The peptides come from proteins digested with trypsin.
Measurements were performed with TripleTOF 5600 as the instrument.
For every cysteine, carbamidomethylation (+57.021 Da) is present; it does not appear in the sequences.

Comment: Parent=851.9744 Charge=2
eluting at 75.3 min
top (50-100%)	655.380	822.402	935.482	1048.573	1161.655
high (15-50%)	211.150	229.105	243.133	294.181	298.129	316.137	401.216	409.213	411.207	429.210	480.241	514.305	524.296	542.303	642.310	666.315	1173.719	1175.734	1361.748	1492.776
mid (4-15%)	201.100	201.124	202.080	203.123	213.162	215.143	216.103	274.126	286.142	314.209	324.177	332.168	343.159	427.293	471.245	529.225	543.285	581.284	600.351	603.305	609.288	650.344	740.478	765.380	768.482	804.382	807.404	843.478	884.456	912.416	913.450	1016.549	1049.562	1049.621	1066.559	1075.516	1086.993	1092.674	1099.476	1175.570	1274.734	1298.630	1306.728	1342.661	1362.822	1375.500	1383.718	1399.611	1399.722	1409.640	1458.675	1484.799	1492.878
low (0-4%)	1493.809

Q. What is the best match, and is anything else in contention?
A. {"LPMSIIIIGVGEADFK": "99%"}

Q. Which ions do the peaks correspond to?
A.
int. SI: 201.12
int. VGE: 286.14
y(2)+: 294.18
int. SII: 314.21
b(3)-H2O+: 324.18
int. GVGE: 343.16
y(3)+: 409.21
b(4)-H2O+: 411.21
int. SIII: 427.29
b(4)+: 429.21
y(4)+: 480.24
a(5)+: 514.31
b(5)-H2O+: 524.30
b(5)+: 542.30
y(5)+: 609.29
b(6)+: 655.38
y(6)+: 666.32
a(7)+: 740.48
y(7)+: 765.38
b(7)+: 768.48
y(8)-H2O+: 804.38
y(8)+: 822.40
precursor-NH3++: 843.48
y(9)+: 935.48
y(10)+: 1048.57
y(11)+: 1161.66
y(12)+: 1274.73
y(13)+: 1361.75

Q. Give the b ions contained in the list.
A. b4, b5, b6 and b7.